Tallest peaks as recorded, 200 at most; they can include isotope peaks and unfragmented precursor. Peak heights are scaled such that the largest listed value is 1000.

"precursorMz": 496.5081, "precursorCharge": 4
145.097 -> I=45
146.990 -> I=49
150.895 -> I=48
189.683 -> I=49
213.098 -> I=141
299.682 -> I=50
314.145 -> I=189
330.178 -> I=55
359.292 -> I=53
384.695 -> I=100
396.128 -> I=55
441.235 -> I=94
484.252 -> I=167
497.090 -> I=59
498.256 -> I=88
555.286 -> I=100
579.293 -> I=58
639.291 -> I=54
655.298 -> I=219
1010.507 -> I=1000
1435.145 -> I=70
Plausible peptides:
- RDHM[Oxidation]VLLEFVTAAGITHG (confidence 0.98)
PTMs: oxidation on M4
Explained intensity: 75%
Bond coverage: 9 of 17
Source protein: Green fluorescent protein (GFP, P42212)
Position in protein: 215-232
Species: Aequorea victoria
Neutral mass: 1982.003 Da
Termini: one end was not made by the enzyme
Residues the ladder does not order: R1-V5, V10-A12, G14-I15, H17-G18
Assignments: y2 = 213.10; y3 = 314.15; b6++ = 384.70; b7++ = 441.24; y5 = 484.25; y6 = 555.29; b9++ = 579.29; b5 = 655.30; b8 = 1010.51

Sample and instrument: Derived from Flavobacterium johnsoniae. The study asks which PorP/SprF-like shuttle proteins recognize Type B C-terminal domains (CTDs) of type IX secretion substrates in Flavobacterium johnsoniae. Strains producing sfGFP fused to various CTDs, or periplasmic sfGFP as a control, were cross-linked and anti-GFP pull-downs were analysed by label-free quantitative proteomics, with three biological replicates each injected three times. Sample details: strain: CJ1827 (streptomycin-resistant derivative of ATCC 17061); material: cell lysate; medium: Casitone Yeast Extract (CYE); extract: anti-GFP co-immunoprecipitation after DSSO cross-linking. Proteolysis was carried out with trypsin. Data were collected on Q Exactive Plus. The software merged each recognised isotope cluster into one peak at charge 1.